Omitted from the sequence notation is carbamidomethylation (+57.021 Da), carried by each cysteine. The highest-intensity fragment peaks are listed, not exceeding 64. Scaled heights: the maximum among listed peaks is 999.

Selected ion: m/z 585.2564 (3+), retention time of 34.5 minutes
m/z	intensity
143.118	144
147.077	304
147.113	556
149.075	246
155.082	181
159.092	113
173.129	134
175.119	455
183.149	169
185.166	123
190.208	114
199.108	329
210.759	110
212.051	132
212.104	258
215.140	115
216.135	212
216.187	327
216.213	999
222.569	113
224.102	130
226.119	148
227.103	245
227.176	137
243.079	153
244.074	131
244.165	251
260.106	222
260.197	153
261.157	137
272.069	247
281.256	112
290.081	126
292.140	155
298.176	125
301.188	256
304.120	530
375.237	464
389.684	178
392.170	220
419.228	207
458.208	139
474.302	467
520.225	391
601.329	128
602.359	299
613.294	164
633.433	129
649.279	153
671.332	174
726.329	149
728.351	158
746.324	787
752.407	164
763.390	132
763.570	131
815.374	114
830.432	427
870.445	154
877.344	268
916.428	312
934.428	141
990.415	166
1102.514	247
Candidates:
1) ECAPGHWGLPEQGCR [0.99]
Mods: only the fixed ones
Precursor mass error: +0.7 ppm
Protein match: Laminin subunit alpha-5 (LAMA5, A0A3Q1MA79)
Measured neutral mass: 1752.747 Da
Residues whose order the peaks leave open: E1-C2, A3-H6, G8-L9, G13-C14
Ions assigned:
143.118	144	unassigned
147.077	304	unassigned
147.113	556	unassigned
149.075	246	unassigned
155.082	181	unassigned
159.092	113	Imm-W
173.129	134	unassigned
175.119	455	y1
183.149	169	unassigned
185.166	123	unassigned
190.208	114	unassigned
199.108	329	unassigned
210.759	110	unassigned
212.051	132	unassigned
212.104	258	unassigned
215.140	115	unassigned
216.135	212	unassigned
216.187	327	unassigned
216.213	999	unassigned
222.569	113	unassigned
224.102	130	unassigned
226.119	148	APG internal
227.103	245	unassigned
227.176	137	unassigned
243.079	153	unassigned
244.074	131	unassigned
244.165	251	unassigned
260.106	222	unassigned
260.197	153	unassigned
261.157	137	unassigned
272.069	247	b2-H2O
281.256	112	unassigned
290.081	126	b2
292.140	155	PGH internal
298.176	125	unassigned
301.188	256	unassigned
304.120	530	unassigned
375.237	464	unassigned
389.684	178	unassigned
392.170	220	y3
419.228	207	unassigned
458.208	139	unassigned
474.302	467	unassigned
520.225	391	y4
601.329	128	unassigned
602.359	299	unassigned
613.294	164	unassigned
633.433	129	unassigned
649.279	153	y5
671.332	174	unassigned
726.329	149	unassigned
728.351	158	unassigned
746.324	787	y6
752.407	164	unassigned
763.390	132	unassigned
763.570	131	unassigned
815.374	114	unassigned
830.432	427	unassigned
870.445	154	unassigned
877.344	268	b8-H2O
916.428	312	y8
934.428	141	unassigned
990.415	166	b9-H2O
1102.514	247	y9

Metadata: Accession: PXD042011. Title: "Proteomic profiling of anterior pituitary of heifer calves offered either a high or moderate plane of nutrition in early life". Taxonomy: Bos taurus. Conditions of this sample: material: anterior pituitary; time: 21 weeks of age. The proteins had been digested by trypsin. Spectra were acquired by HCD fragmentation; the instrument was Q Exactive HF.